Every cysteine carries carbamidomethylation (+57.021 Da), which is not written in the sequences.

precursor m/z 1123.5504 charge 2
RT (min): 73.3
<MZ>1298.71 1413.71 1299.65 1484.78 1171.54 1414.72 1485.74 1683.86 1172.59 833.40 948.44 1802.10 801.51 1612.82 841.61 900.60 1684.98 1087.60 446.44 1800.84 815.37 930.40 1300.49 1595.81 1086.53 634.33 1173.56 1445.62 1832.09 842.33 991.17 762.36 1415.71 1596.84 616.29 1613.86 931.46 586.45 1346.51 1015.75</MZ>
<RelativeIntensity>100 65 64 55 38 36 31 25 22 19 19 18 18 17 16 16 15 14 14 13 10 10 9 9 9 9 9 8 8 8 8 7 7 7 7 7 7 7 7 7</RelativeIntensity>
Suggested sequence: TDQAFAQADPDWVELISLAR
Confidence: high
Modified residues: none; Chemical formula: C100H152N26O33; Mass error: -6.8 ppm; Share of listed intensity explained: 79%; Source protein: Methyltransferase type 11 domain-containing protein (PP_4143, Q88FF4); Location: 11-30; Taxon: Pseudomonas putida; Order taken from the database: T1-D2, Q3-F5, P10-D11, E14-I16, S17-R20
What each peak is:
mz,ion
446.44,y4
616.29,b6-H2O
634.33,b6
762.36,b7
801.51,y7
815.37,b8-H2O
833.40,b8
842.33,y15 2+
900.60,y8
930.40,b9-H2O
948.44,b9
1015.75,y18 2+
1086.53,y9
1298.71,y11
1299.65,y11 13C
1346.51,b12
1413.71,y12
1414.72,y12 13C
1445.62,b13
1484.78,y13
1485.74,y13 13C
1595.81,y14-NH3
1596.84,y14-NH3 13C
1612.82,y14
1613.86,y14 13C
1683.86,y15
1684.98,y15 13C
1800.84,b16

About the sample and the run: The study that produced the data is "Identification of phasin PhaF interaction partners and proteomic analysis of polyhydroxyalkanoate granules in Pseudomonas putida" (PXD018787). The biological material was derived from Pseudomonas putida KT2440. The study identifies proteins interacting with the PHA granule phasin PhaF in Pseudomonas putida KT2440 by His6-PhaF pull-down compared with no-bait controls on Ni-Sepharose. Separately, the PHA granule-associated proteome was determined using granules isolated by glycerol or sucrose gradient methods from cells grown under nitrogen-limited, PHA-accumulating conditions. The sample: strain: KT2440; material: PHA granules; medium: M63 nitrogen-limited minimal medium with 15 mM sodium octanoate; time: 24 hours; extract: sucrose gradient granule isolation. Enzyme used for proteolysis: trypsin. The instrument in this experiment was LTQ Orbitrap Velos; ions were fragmented by CID. Fragments were measured at unit resolution, so match them within 0.5 m/z.